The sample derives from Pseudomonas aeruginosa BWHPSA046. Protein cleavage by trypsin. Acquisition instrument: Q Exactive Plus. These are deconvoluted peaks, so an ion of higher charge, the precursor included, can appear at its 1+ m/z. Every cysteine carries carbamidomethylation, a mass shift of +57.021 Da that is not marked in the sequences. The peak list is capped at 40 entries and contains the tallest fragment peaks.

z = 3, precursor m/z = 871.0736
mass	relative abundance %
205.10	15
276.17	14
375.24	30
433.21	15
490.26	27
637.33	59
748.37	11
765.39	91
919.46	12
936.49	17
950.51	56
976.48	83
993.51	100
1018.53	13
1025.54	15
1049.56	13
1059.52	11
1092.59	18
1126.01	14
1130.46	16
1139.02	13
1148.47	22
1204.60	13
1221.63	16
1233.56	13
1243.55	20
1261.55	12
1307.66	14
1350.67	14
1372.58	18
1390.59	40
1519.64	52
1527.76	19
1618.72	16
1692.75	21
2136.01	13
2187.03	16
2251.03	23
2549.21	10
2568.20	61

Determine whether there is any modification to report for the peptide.
Yes. To be listed: oxidation on M5 and carbamylation on K16.

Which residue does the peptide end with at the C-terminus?
R (arginine).

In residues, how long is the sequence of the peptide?
Length: 22 residues.

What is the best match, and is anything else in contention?
FGIDM[Oxidation]NTDHTLEEVGK[Carbamyl]QFDVTR
P(correct): 0.90
Alternatives: none close

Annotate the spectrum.
y2 at 276.17; y3 at 375.24; y4 at 490.26; y5 at 637.33; y6 at 765.39; y7 at 936.49; y8 at 993.51; y9 at 1092.59; y10 at 1221.63; y11 at 1350.67; b2 at 205.10; b4 at 433.21; b10 at 1148.47; b11 at 1261.55; b12 at 1390.59; b13 at 1519.64; b14 at 1618.72; y6-NH3 at 748.37; y7-NH3 at 919.46; y8-NH3 at 976.48; y10-NH3 at 1204.60; y19-NH3 2+ at 1139.02; b10-H2O at 1130.46; b11-H2O at 1243.55; b12-H2O at 1372.58; a11 at 1233.56

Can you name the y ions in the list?
y2, y3, y4, y5, y6, y7, y8, y9, y10 and y11.

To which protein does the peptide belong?
RNA polymerase sigma factor RpoD (rpoD, P26480), residues 567 to 588.

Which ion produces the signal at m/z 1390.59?
That peak, m/z 1390.59, is b12: the first 12 residues (FGIDMNTDHTLE), charge 1+.